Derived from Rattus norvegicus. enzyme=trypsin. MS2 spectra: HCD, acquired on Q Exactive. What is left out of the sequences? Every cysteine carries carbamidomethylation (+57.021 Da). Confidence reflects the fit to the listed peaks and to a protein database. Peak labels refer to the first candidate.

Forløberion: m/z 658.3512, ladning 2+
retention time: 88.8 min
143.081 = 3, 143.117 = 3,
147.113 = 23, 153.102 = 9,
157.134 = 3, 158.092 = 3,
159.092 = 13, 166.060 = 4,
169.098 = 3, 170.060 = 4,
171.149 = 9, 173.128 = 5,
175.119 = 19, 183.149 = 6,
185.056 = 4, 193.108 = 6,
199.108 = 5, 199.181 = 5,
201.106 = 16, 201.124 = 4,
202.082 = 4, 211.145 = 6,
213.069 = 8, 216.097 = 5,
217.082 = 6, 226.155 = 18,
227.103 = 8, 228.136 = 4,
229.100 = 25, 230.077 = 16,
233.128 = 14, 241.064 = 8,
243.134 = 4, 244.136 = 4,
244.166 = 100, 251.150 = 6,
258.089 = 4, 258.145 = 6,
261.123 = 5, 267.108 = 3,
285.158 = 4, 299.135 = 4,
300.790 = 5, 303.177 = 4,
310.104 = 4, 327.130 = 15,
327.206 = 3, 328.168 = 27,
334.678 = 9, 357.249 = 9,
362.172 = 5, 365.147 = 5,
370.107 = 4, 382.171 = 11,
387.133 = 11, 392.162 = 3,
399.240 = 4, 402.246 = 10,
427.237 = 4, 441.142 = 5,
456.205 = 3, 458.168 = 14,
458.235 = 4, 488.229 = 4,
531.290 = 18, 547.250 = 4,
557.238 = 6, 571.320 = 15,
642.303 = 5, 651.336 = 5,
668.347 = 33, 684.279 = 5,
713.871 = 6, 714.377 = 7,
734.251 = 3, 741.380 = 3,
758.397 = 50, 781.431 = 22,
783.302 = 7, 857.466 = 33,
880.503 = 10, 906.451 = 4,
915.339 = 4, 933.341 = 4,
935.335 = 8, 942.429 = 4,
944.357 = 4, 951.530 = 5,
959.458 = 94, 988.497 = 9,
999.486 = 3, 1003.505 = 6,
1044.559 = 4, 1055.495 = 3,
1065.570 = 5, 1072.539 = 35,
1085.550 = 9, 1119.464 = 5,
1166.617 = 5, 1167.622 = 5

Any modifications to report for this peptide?
Negative.

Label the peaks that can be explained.
y1 at 147.113 | imm. W at 159.092 | y2-H2O at 226.155 | y2 at 244.166 | y3 at 357.249 | VLW internal at 399.240 | b4 at 458.235 | b5 at 571.320 | b8-NH3 at 942.429 | b8 at 959.458 | b9 at 1072.539

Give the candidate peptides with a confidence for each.
RDSVLWSDIPK, probability 0.95

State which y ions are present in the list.
y1, y2 and y3.

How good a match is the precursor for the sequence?
-4.1 ppm, based on a calculated m/z of 658.3539.